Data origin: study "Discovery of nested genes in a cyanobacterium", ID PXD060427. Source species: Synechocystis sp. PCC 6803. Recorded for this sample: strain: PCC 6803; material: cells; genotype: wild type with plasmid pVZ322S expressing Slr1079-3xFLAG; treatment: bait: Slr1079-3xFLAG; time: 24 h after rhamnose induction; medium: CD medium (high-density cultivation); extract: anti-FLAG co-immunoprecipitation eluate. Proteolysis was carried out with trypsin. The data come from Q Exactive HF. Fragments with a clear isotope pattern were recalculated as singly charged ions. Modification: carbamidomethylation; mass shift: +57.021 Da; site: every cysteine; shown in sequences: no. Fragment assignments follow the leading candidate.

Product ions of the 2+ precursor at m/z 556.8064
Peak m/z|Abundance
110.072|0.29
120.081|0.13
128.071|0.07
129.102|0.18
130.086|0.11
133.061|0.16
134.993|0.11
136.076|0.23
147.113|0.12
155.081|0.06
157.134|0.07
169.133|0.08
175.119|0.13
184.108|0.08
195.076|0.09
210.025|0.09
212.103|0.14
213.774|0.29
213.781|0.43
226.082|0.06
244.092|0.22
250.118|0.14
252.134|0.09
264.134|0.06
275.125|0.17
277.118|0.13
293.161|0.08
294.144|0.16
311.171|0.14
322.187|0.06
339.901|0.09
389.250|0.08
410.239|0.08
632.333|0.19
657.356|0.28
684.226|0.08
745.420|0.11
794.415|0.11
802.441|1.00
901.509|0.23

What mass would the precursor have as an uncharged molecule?
The neutral mass is 1111.598 Da, from (m/z − 1.00728) × 2.

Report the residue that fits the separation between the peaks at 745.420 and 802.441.
The residue matching the gap of 57.021 is glycine (G), residue mass 57.021.

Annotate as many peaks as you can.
{"y1 +R": 175.12, "y3 +TI": 389.25, "y5 +NE": 632.33, "y6 +L": 745.42, "y7 +G": 802.44, "y8 +V": 901.51, "b2 +NP": 212.10, "b3 +V": 311.17, "b2-NH3": 195.08, "b3-H2O": 293.16, "b3-NH3": 294.14, "a2": 184.11}

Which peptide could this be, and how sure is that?
NPVGLNETIR (0.99)